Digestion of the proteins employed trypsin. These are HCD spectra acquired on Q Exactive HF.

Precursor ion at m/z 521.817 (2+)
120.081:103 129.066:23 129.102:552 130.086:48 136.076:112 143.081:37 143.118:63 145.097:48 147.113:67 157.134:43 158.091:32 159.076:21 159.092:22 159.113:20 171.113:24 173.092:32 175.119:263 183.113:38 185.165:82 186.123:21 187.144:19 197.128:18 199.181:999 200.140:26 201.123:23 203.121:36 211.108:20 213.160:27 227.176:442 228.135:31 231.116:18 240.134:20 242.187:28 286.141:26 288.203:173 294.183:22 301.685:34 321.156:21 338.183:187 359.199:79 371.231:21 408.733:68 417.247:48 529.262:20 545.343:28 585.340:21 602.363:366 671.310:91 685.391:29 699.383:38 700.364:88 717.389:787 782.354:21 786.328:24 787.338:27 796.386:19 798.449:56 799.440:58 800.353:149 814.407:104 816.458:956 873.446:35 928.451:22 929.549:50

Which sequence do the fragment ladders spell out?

From precursor m/z 521.817 and charge 2+, the neutral mass comes to 1041.619 Da.

y ladder from the C-terminus, baseline water + proton = 19.018:
y1 175.119: +156.101 = R
y2 288.203: +113.084 = L/I
y3 417.247: +129.044 = E
y4 545.343: +128.096 = K
y5 602.363: +57.020 = G
y6 717.389: +115.026 = a gap consistent with D
y7 816.458: +99.069 = V
y8 929.549: +113.091 = L/I
From: last y ion; to: whole peptide (MH+); difference: 113.08 = L/I

What the steps support is LLV[115.026 Da]GKELR; they leave the rest open. L is written for L/I.

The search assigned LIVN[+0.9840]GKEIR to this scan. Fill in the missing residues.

N[+0.9840] weighs 115.027, for the gap of 115.026.
Calculated mass 1041.618 Da; observed 1041.619 Da.

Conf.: almost certain
Peak labels:
158.091	y1-NH3
175.119	y1
185.165	internal IV-CO
186.123	internal GK
199.181	a2
213.160	internal IV
227.176	b2
288.203	y2
301.685	y5++
359.199	y6++
371.231	internal KEI
408.733	y7++
417.247	y3
545.343	y4
585.340	y5-NH3
602.363	y5
699.383	y6-H2O
700.364	y6-NH3
717.389	y6
798.449	y7-H2O
816.458	y7
929.549	y8